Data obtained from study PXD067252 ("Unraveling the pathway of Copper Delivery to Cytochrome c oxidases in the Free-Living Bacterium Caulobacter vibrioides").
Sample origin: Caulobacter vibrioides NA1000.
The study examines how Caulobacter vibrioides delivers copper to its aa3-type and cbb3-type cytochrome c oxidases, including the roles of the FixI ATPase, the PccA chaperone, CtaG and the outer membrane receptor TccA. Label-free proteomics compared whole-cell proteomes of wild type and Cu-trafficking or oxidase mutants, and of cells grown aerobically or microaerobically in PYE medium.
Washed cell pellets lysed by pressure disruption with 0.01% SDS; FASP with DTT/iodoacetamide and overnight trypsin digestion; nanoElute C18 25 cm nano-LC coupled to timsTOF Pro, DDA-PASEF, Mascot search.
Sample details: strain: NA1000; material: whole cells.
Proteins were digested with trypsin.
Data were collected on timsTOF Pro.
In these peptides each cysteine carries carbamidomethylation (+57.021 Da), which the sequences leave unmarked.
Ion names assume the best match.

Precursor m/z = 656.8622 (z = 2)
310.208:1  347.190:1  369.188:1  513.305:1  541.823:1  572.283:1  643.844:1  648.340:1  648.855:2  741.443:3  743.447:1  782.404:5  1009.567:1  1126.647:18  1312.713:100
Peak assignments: {"741.443": "y6", "513.305": "y9^2", "1126.647": "y10", "572.283": "b6", "782.404": "b8", "648.340": "precursor-NH3^2", "1312.713": "precursor"}
Call: ADTAGRPLVWAR
Estimated confidence: 90%
Modified residues: none | Monoisotopic mass: 1311.7048 Da | Mass error: +3.9 ppm | Share of listed intensity explained: 93% | Bonds covered: 4 of 11 | Protein: MarR-family HTH transcriptional regulator / N-acyltransferase (CCNA_03989, A0A0H3J4B5) | Species: Caulobacter vibrioides | Stretches of unproven order: A1-D2, A4-R6, P7-L8, V9-R12